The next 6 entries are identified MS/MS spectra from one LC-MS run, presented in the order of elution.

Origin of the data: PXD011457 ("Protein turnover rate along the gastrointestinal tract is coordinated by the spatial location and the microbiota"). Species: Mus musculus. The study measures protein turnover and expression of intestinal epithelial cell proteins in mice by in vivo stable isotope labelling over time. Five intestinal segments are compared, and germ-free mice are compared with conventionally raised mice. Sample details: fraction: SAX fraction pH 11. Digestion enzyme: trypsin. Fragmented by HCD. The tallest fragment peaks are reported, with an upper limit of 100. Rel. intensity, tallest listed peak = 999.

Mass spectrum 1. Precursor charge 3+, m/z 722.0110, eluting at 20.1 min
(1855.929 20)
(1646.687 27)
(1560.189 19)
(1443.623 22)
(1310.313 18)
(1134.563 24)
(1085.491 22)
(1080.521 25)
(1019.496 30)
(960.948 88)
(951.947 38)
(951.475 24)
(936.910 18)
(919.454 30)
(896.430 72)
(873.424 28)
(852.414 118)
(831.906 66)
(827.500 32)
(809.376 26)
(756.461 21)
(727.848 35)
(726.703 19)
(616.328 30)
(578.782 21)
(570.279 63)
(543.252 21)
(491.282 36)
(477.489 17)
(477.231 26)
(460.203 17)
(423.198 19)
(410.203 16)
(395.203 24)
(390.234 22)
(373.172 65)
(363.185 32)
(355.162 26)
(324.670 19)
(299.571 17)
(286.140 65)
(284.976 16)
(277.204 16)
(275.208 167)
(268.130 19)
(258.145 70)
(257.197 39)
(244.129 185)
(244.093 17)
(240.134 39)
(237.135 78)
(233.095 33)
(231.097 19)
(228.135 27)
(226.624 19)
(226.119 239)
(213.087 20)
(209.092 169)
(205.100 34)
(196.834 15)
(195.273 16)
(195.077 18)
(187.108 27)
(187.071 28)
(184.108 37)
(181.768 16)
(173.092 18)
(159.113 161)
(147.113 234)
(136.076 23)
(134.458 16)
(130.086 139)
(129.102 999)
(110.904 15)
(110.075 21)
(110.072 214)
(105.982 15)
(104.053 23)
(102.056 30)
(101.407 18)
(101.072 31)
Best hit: DKEEQRPSNEVTMETDKK, 0.99
Modifications: none
Molecular formula: C87H146N26O36S
Bond coverage: 10 of 17
Assigned peaks:
- 129.102: y1-H2O
- 226.119: b2-H2O
- 147.113: y1
- 244.129: b2
- 275.208: y2
- 130.086: y1-NH3
- 852.414: y7
- 960.948: y16++
- 896.430: y15++
- 831.906: y14++
- 373.172: b3
- 257.197: y2-H2O
- 951.947: y16-H2O++
- 491.282: y4
- 101.072: Q immonium
- 102.056: E immonium
- 187.108: y3-NH3++
- 355.162: b3-H2O
- 1080.521: y9
- 951.475: y8
- 104.053: M immonium
- 390.234: y3
- 543.252: internal-EEQR
- 936.910: b16-NH3++
Further peaks fit a co-eluting peptide: ADVHTAELQNSEK [z=2] - b2 187.071, b3 286.140, y3 363.185, b4 423.198, y4 477.231, y9 1019.496

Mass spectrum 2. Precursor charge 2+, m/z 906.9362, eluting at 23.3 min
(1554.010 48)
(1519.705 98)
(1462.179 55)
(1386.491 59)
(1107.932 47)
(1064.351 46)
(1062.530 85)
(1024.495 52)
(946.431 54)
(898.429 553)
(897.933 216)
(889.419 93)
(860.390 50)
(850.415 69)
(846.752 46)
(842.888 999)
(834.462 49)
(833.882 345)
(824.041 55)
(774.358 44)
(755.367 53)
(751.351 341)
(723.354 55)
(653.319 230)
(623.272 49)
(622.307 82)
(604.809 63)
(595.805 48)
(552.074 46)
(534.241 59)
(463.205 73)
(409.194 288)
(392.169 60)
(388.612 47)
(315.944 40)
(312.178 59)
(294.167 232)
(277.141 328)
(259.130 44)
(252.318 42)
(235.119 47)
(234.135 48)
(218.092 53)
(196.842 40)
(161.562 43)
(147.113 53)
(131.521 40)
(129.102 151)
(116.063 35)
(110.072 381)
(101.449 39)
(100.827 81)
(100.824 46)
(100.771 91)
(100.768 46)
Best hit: HRDAAAEVPSRDTMEK, 0.99
Modifications: none
Molecular formula: C73H121N25O27S
Bond coverage: 8 of 15
Assigned peaks:
- 898.429: prec-NH3++
- 110.072: H immonium
- 833.882: b15++
- 751.351: b7
- 277.141: b2-NH3
- 409.194: b3
- 294.167: b2
- 653.319: b12++
- 897.933: prec-H2O++
- 129.102: y1-H2O
- 1519.705: y14
- 1062.530: y9
- 622.307: b6
- 463.205: b4-NH3
- 850.415: b8
- 392.169: b3-NH3
- 534.241: b5-NH3
- 723.354: a7
- 946.431: y8-NH3
- 147.113: y1
- 623.272: y5
- 595.805: b11++
- 259.130: y2-NH3

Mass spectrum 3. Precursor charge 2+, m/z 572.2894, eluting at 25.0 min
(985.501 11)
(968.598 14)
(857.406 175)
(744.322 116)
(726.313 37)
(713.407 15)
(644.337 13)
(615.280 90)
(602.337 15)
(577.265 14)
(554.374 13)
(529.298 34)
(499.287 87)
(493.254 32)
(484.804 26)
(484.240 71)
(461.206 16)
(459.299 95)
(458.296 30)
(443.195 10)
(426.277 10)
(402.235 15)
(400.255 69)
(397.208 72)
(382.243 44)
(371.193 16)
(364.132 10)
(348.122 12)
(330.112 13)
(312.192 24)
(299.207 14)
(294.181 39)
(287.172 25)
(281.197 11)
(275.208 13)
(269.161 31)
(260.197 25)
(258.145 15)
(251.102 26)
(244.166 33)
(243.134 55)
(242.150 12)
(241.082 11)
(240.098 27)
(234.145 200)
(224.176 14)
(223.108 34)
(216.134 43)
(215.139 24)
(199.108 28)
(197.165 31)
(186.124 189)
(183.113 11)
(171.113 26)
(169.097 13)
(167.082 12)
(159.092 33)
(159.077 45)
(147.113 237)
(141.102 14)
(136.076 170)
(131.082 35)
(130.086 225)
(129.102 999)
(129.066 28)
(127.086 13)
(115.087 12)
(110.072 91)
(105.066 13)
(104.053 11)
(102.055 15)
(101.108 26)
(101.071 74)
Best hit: TGKLEMSYSK, 0.99
Modifications: none
Molecular formula: C49H82N12O17S
Bond coverage: 8 of 9
Assigned peaks:
- 129.102: y1-H2O
- 147.113: y1
- 130.086: y1-NH3
- 234.145: y2
- 186.124: internal-GK
- 857.406: y7
- 136.076: Y immonium
- 744.322: y6
- 615.280: y5
- 397.208: y3
- 484.240: y4
- 400.255: b4
- 243.134: internal-LE
- 159.077: b2
- 382.243: b4-H2O
- 216.134: y2-H2O
- 726.313: y6-H2O
- 131.082: a2
- 529.298: b5
- 223.108: internal-SY-CO
- 493.254: y8++
- 269.161: b3-H2O
- 101.108: K immonium
- 251.102: internal-SY
- 287.172: b3
- 215.139: internal-LE-CO
- 461.206: internal-LEMS
- 102.055: E immonium
- 299.207: internal-GKL
- 330.112: internal-EMS-H2O
- 348.122: internal-EMS
- 104.053: M immonium
- 985.501: y8

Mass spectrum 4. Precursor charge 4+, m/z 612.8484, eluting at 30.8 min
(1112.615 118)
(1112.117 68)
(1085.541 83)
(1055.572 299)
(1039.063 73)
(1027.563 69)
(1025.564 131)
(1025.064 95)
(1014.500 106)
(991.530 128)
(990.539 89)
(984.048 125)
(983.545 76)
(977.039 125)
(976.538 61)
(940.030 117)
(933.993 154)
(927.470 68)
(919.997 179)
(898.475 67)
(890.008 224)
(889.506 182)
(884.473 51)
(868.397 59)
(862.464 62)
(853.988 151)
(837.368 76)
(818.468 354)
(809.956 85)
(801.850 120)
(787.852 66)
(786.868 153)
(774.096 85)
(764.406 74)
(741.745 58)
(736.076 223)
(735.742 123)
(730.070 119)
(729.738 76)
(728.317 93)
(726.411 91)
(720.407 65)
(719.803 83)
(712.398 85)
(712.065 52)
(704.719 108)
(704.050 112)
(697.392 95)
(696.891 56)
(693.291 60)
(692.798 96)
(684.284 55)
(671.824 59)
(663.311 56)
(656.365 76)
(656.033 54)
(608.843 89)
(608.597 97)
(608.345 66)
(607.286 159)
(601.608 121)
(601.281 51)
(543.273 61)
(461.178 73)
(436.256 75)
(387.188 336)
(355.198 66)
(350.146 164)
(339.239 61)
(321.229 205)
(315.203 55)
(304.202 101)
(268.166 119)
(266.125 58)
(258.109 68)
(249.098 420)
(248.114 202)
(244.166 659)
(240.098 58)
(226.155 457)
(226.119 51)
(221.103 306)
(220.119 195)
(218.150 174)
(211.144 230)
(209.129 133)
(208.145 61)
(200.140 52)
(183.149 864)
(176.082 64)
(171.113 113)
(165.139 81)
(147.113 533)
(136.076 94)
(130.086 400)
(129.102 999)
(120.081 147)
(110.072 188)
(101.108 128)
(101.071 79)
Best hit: KPLGSSTAAPQRPIATQRTTAAPK, 0.90
Modifications: none
Molecular formula: C105H182N34O33
Bond coverage: 11 of 23
Assigned peaks:
- 129.102: y1-H2O
- 244.166: y2
- 147.113: y1
- 226.155: b2
- 130.086: y1-NH3
- 818.468: y15++
- 1055.572: y21++
- 890.008: y17++ isotope
- 736.076: b22+++ isotope
- 321.229: b3-H2O
- 889.506: y17++
- 853.988: y16++
- 209.129: b2-NH3
- 101.108: a1
- 984.048: y19++ isotope
- 735.742: b22+++
- 268.166: internal-PLG
- 1112.615: y22++ isotope
- 940.030: y18++
- 704.050: y21+++
- 608.597: prec-NH3++++
- 608.843: prec-NH3++++ isotope
- 712.398: b21+++ isotope
- 774.096: y23+++
- 809.956: y15-NH3++
- 101.071: Q immonium
- 983.545: y19++
- 656.365: y19+++ isotope
- 1027.563: y10-NH3
- 1112.117: y22++
- 608.345: prec-H2O++++
- 355.198: internal-PLGS
- 339.239: b3
- 208.145: b2-H2O
- 741.745: y22+++
- 315.203: y3
- 656.033: y19+++
- 712.065: b21+++
Further peaks fit a co-eluting peptide: QHTEQEASYGRDAFAK [z=3] - y2 218.150, b2 266.125, y4 436.256, y7 764.406, y8 927.470, y9 1014.500, y10 1085.541

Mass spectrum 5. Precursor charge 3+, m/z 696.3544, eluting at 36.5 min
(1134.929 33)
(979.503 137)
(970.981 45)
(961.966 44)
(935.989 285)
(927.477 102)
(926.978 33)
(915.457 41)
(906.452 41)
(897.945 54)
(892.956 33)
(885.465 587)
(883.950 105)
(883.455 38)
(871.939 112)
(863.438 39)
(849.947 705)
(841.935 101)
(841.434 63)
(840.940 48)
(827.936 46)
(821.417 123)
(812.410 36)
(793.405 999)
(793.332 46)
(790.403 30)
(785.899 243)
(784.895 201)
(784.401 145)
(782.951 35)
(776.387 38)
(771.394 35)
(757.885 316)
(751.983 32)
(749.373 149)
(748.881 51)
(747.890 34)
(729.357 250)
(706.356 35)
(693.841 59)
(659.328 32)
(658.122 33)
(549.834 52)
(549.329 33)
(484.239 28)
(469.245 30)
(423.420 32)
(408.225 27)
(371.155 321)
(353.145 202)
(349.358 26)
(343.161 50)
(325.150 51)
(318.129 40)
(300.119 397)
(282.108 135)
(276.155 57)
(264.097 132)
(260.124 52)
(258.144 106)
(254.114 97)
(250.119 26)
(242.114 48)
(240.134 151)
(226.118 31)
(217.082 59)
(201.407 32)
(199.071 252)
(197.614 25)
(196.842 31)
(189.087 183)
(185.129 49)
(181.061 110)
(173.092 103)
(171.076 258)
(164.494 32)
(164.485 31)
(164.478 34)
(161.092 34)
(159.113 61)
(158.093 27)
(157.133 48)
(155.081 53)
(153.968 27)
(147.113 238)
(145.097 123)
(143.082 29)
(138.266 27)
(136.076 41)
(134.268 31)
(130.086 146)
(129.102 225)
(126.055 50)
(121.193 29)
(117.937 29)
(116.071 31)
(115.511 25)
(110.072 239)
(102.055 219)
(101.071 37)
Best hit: ESTALASTGERVARSGTHEK, 0.90
Modifications: none
Molecular formula: C84H143N29O33
Bond coverage: 8 of 19
Assigned peaks:
- 793.405: y15++
- 849.947: y16++
- 300.119: b3-H2O
- 371.155: b4-H2O
- 757.885: y14++
- 935.989: y18++
- 199.071: b2-H2O
- 110.072: H immonium
- 147.113: y1
- 129.102: y1-H2O
- 102.055: a1
- 784.895: y15-NH3++
- 189.087: a2
- 749.373: y14-NH3++
- 130.086: y1-NH3
- 784.401: y15-H2O++
- 979.503: y19++
- 145.097: internal-TA-CO
- 258.144: y2-H2O
- 173.092: internal-TA
- 927.477: y18-NH3++
- 841.935: y16-NH3++ isotope
- 841.434: y16-NH3++
- 217.082: b2
- 276.155: y2
- 897.945: b18-NH3++
- 155.081: internal-TA-H2O
- 260.124: internal-STA
- 748.881: y14-H2O++
- 185.129: internal-AL
- 840.940: y16-H2O++
- 157.133: internal-AL-CO
- 242.114: internal-STA-H2O
- 970.981: b19++
- 961.966: b19-H2O++
- 906.452: b18++
- 318.129: b3
- 926.978: y18-H2O++
- 484.239: b5-H2O

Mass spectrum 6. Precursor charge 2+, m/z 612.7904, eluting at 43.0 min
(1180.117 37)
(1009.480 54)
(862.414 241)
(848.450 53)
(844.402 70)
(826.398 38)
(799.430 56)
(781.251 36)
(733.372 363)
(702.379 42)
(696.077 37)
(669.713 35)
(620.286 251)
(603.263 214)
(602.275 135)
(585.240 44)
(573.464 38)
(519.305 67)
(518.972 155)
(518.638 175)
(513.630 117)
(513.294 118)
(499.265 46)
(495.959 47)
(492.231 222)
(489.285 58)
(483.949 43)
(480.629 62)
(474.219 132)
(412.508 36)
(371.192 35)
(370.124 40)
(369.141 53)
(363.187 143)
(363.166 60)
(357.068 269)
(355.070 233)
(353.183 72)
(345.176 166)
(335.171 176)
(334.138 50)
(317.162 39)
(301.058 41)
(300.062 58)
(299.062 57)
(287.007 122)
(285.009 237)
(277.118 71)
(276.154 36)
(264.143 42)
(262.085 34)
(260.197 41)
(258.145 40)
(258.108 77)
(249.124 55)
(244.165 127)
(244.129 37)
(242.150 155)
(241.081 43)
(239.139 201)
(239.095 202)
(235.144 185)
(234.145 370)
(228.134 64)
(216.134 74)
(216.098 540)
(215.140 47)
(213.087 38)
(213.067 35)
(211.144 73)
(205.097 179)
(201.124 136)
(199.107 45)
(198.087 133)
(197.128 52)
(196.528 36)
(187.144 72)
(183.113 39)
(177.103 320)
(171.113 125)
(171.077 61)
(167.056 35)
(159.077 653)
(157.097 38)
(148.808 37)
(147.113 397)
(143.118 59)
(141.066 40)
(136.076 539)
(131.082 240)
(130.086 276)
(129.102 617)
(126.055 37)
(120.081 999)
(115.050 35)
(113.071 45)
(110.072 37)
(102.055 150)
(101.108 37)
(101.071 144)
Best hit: TGGFEIQEESK, 0.99
Modifications: none
Molecular formula: C52H81N13O21
Bond coverage: 9 of 10
Assigned peaks:
- 120.081: F immonium
- 159.077: b2
- 129.102: y1-H2O
- 216.098: b3
- 147.113: y1
- 234.145: y2
- 733.372: y6
- 177.103: internal-GF-CO
- 130.086: y1-NH3
- 620.286: y5
- 862.414: y7
- 131.082: a2
- 492.231: y4
- 603.263: y5-NH3
- 205.097: internal-GF
- 335.171: a4
- 345.176: y3-H2O
- 242.150: internal-IQ
- 102.055: E immonium
- 101.071: Q immonium
- 363.187: y3
- 602.275: y5-H2O
- 198.087: b3-H2O
- 474.219: y4-H2O
- 258.108: internal-QE
- 216.134: y2-H2O
- 353.183: internal-EIQ-H2O
- 277.118: internal-FE
- 844.402: y7-H2O
- 363.166: b4
- 249.124: internal-FE-CO
- 1009.480: y8
- 334.138: internal-GFE
- 141.066: b2-H2O
- 101.108: K immonium
- 371.192: internal-EIQ
- 115.050: internal-GG